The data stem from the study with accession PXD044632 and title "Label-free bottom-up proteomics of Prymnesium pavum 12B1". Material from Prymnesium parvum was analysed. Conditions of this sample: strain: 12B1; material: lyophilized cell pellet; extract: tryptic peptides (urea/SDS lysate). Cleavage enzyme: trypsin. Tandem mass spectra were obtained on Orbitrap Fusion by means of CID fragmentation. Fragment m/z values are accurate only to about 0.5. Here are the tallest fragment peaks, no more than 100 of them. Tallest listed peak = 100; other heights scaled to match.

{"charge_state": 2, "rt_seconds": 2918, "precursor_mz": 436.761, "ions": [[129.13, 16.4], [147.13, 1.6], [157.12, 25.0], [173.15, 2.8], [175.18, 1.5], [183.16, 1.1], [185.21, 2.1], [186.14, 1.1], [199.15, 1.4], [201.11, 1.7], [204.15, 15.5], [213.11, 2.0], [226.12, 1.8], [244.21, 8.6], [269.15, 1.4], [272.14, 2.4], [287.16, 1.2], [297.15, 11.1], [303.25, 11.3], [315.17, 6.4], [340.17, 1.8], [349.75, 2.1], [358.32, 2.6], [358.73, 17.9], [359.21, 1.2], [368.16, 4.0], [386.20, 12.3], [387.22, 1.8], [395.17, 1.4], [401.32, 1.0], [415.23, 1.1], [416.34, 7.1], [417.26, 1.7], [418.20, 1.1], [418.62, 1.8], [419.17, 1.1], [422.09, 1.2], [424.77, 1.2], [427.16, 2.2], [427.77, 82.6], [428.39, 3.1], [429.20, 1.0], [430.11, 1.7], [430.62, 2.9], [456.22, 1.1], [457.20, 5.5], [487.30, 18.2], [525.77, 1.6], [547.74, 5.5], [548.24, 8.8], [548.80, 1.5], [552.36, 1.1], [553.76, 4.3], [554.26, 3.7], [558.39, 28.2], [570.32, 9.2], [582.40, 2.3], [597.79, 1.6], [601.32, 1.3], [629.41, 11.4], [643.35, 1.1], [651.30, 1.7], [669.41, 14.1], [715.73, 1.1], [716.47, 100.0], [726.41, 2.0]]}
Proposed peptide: GVSAAALVGK
Match confidence: 99%
Modifications: none
Monoisotopic mass: 871.5127 Da
Intensity explained: 83%
Cleavages seen: 8 of 9
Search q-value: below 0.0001
From protein: Large ribosomal subunit protein uL18c (AB1Y20_009678, A0AB34K4W4)
Position in protein: 97-106
Matched peaks:
129.13 a2 or y1-H2O
157.12 b2
204.15 y2
244.21 b3 or y5++
297.15 b4-H2O
303.25 y3
315.17 b4
349.75 y8-H2O++
358.32 a5
358.73 y8++
368.16 b5-H2O
386.20 b5
387.22 b5 13C
416.34 y4
417.26 y4 13C
427.77 prec-H2O++
457.20 b6
487.30 y5
558.39 y6
570.32 b7
629.41 y7
669.41 b8
716.47 y8
726.41 b9